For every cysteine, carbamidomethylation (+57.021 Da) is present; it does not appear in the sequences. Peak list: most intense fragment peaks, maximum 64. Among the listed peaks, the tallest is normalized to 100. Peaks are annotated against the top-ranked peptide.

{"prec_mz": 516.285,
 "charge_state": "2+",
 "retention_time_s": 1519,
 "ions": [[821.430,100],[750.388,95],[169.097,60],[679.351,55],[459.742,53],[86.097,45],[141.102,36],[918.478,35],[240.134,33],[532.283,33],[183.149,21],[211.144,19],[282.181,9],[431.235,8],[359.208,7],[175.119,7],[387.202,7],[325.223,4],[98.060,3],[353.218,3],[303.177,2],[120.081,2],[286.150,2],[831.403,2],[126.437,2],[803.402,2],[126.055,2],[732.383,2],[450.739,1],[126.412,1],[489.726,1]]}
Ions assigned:
  86.097 L/I immonium
  120.081 F immonium
  141.102 PA-CO internal
  169.097 PA internal
  175.119 y1
  183.149 a2
  211.144 b2
  240.134 PAA internal
  282.181 b3
  286.150 y2-NH3
  303.177 y2
  325.223 a4
  353.218 b4
  387.202 PAAF internal
  431.235 y3
  450.739 y8-H2O++
  459.742 y8++
  532.283 y4
  679.351 y5
  732.383 y6-H2O
  750.388 y6
  821.430 y7
  918.478 y8
Sequence: IPAAFTQQR - 99%
Molecular formula: C46H74N14O13; Matched intensity: 97%; Bond coverage: 8 of 8; From protein: Uncharacterized protein (SMACR_05325, A0A8S8ZWJ2); Position in protein: 33-41; Taxon: Sordaria macrospora; Measured neutral mass: 1030.555 Da; Stretches of unproven order: none

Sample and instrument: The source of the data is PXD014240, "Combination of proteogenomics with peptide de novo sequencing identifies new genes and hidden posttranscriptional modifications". Source organism: Sordaria macrospora. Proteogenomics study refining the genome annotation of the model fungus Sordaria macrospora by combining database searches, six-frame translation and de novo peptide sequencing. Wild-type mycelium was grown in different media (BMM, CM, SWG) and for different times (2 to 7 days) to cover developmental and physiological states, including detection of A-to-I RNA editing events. Recorded for this sample: strain: R19027 (wild type); genotype: wild type; genome: PRJNA391581; material: mycelium; time: 7 days; medium: BMM liquid medium; method: trypsin digestion, pH 8. Proteolysis was carried out with trypsin.